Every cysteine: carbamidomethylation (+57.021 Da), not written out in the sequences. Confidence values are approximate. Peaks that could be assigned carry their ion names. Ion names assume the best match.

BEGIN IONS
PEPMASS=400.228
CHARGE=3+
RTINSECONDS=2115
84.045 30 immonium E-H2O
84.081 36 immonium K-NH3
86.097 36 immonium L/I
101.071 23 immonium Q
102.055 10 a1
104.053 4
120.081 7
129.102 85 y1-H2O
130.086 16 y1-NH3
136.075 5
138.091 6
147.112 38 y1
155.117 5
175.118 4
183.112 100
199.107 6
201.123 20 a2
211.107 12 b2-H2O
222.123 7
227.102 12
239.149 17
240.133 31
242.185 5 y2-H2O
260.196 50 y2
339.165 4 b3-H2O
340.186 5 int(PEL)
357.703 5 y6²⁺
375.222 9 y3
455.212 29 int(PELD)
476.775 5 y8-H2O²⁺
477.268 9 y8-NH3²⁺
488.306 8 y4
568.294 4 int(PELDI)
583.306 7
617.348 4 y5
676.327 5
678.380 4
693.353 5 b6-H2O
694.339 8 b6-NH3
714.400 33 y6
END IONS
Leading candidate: EVQKPELDIK 99%
PTMs: none
Formula: C53H91N13O18
Bond coverage: 6 of 9
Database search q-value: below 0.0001
Protein's organism: Sparus aurata
Neutral mass: 1197.662 Da

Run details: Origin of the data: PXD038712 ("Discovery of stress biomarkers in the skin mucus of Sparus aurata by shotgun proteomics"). Source species: Sparus aurata. Sample details: material: skin mucus; treatment: hypoxia. Peptides were produced with trypsin as the protease. Acquisition was done on Q Exactive.